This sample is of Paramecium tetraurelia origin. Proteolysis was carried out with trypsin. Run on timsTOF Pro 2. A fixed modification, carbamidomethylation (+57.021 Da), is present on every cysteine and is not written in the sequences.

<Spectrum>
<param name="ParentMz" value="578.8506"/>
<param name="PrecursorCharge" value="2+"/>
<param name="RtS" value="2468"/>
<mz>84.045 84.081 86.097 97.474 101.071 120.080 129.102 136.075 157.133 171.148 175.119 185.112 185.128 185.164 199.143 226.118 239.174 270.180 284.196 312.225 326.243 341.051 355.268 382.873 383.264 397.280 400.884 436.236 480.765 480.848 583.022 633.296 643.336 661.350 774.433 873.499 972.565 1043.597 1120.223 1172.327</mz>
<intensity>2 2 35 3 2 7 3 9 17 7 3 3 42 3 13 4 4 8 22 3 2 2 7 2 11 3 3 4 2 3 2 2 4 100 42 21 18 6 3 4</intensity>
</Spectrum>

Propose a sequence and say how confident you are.
IAVVIPQSTTK
Reliability: 99%

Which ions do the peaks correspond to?
84.045 -> immonium Q-NH3, 84.081 -> immonium K-NH3, 86.097 -> immonium L/I, 101.071 -> immonium Q, 129.102 -> y1-H2O, 157.133 -> a2, 171.148 -> int(VV-CO), 185.128 -> b2, 199.143 -> int(VV), 226.118 -> int(PQ), 270.180 -> int(AVV), 284.196 -> b3, 312.225 -> int(VVI), 355.268 -> a4, 383.264 -> b4, 436.236 -> y4, 643.336 -> y6-H2O, 661.350 -> y6, 774.433 -> y7, 873.499 -> y8, 972.565 -> y9, 1043.597 -> y10

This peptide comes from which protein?
G domain-containing protein (GSPATT00034507001, A0C2L2), residues 130 to 140.

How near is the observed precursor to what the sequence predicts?
+0.3 ppm, based on a calculated m/z of 578.8504.

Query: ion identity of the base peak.
m/z 661.350 is due to y6, that is, the last 6 residues (PQSTTK), charge 1+.

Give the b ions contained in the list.
b2, b3 and b4.